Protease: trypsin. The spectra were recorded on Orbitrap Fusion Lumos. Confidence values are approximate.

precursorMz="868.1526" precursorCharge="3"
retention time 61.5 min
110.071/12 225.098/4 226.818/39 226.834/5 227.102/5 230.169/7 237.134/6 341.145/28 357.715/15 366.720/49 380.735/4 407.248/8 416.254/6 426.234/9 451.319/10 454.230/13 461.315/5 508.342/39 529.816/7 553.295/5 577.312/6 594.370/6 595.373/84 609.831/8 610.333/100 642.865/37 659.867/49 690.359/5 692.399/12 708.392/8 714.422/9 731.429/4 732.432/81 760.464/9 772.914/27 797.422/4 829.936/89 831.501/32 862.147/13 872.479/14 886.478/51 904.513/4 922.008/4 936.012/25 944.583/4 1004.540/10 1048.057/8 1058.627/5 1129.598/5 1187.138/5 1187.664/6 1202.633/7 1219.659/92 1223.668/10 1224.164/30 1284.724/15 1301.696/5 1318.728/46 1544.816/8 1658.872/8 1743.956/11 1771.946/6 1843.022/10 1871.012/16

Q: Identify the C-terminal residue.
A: K (lysine).

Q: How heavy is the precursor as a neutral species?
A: First m/z − 1.00728, then × 3: 2601.436 Da.

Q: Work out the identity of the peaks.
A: 451.32 y1; 508.34 y2; 595.37 y3; 732.43 y4; 366.72 y4 2+; 831.50 y5; 416.25 y5 2+; 944.58 y6; 1058.63 y7; 529.82 y7 2+; 1187.66 y8; 1284.72 y9; 642.87 y9 2+; 692.40 y10 2+; 461.32 b1; 760.46 b4; 380.74 b4 2+; 904.51 b6; 1219.66 b9; 610.33 b9 2+; 1318.73 b10; 659.87 b10 2+; 708.39 b11 2+; 1544.82 b12; 772.91 b12 2+; 1658.87 b13; 829.94 b13 2+; 1771.95 b14; 886.48 b14 2+; 1871.01 b15; 936.01 b15 2+; 1004.54 b16 2+; 1048.06 b17 2+; 714.42 y4-H2O; 357.72 y4-H2O 2+; 407.25 y5-H2O 2+; 1202.63 b9-NH3; 1301.70 b10-NH3; 1743.96 a14; 1843.02 a15; 862.15 precursor-H2O 3+; 225.10 internal HS; 227.10 internal PE; 237.13 internal VH; 341.15 internal PEN; 454.23 internal PENI; 553.30 internal PENIV; 690.36 internal PENIVH; 110.07 H immonium

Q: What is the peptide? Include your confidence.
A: (tmtpro)-RGIEGSSLDVPENIVHSGK(tmtpro)
P(correct): 99%
Not ruled out: nothing close

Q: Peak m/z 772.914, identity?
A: Peak at m/z 772.914, assigned b12 2+: the first 12 residues (RGIEGSSLDVPE), charge 2+.

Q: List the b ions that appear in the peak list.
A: b1, b4, b6, b9, b10, b11, b12, b13, b14, b15, b16 and b17.

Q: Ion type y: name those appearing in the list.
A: y1, y2, y3, y4, y5, y6, y7, y8, y9 and y10.